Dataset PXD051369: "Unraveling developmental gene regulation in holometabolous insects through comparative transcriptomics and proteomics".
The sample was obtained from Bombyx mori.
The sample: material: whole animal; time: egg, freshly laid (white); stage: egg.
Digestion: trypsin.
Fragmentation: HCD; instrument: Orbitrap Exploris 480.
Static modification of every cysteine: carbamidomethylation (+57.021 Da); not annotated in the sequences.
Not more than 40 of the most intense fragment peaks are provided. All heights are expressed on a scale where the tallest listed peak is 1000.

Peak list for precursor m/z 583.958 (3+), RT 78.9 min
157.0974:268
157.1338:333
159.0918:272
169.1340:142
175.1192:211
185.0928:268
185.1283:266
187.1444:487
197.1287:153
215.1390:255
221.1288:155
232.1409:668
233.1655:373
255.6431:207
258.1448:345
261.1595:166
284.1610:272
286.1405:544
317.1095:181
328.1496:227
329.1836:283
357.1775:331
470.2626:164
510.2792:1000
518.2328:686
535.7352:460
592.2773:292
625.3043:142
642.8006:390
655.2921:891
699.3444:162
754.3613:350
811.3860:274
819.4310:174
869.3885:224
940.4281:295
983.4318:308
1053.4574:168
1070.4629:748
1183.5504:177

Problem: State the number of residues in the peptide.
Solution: It contains 15 residues.

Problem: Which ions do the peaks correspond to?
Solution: 175.1192: y1, 510.2792: y4, 255.6431: y4^2, 625.3043: y5, 811.3860: y6, 940.4281: y7, 185.0928: b2, 284.1610: b3, 157.0974: a2, 357.1775: internal-ENI, 159.0918: immonium W

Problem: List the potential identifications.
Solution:
1. SPVLGENIEWDPHTR (very strong)

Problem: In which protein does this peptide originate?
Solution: Protein arginine N-methyltransferase domain-containing protein (A0A8R2APN2), residues 710 to 724.

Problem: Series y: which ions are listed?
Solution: y1, y4, y5, y6 and y7.

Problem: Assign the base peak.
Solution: The signal at m/z 510.2792 corresponds to y4, namely the last 4 residues (PHTR), charge 1+.

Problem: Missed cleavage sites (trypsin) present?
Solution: Count: 0.